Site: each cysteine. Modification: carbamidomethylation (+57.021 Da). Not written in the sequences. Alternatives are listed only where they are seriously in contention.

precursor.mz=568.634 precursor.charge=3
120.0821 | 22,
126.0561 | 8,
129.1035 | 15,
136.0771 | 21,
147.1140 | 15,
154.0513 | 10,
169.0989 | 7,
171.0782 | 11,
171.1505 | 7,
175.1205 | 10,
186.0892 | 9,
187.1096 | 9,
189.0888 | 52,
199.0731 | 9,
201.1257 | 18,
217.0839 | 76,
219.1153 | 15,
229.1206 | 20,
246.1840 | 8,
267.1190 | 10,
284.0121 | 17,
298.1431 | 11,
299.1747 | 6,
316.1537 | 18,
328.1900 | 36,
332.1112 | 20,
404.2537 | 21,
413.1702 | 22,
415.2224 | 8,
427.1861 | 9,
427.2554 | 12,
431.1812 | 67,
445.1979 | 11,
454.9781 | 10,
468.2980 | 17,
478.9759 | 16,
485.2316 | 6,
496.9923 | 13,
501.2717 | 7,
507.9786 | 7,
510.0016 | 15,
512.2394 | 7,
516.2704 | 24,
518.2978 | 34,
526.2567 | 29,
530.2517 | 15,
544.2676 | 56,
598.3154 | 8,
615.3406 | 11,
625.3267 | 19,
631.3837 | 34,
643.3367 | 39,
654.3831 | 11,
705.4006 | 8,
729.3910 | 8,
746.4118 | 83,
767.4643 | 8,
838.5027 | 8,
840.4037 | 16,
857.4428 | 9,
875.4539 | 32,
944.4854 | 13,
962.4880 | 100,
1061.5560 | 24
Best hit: SEVDIVVSEDLNGTVK (prob. 0.99)
Elemental formula: C72H122N18O29
Calculated monoisotopic mass: 1702.8625 Da
Protein: Inhibitor of nuclear factor kappa-B kinase subunit beta (IKBKB, O14920)
Protein positions: 239-254
Measured neutral mass: 1702.880 Da
Ion assignments: y1-H2O 129.1035 | y1 147.1140 | int VS-H2O 169.0989 | int VS 187.1096 | a2 189.0888 | b2-H2O 199.0731 | int TV 201.1257 | b2 217.0839 | int EV 229.1206 | y2 246.1840 | b3-H2O 298.1431 | b3 316.1537 | int VDI 328.1900 | int SED 332.1112 | y4 404.2537 | b4-H2O 413.1702 | int VVSE 415.2224 | b4 431.1812 | int SEDL 445.1979 | y5-NH3 501.2717 | a5 516.2704 | y5 518.2978 | b5-H2O 526.2567 | b5 544.2676 | a6 615.3406 | b6-H2O 625.3267 | y6 631.3837 | b6 643.3367 | y7-NH3 729.3910 | y7 746.4118 | y8-H2O 857.4428 | y8 875.4539 | y9-H2O 944.4854 | y9 962.4880 | y10 1061.5560

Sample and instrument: The material is from Homo sapiens. The digest was prepared with trypsin. Fragmentation by HCD.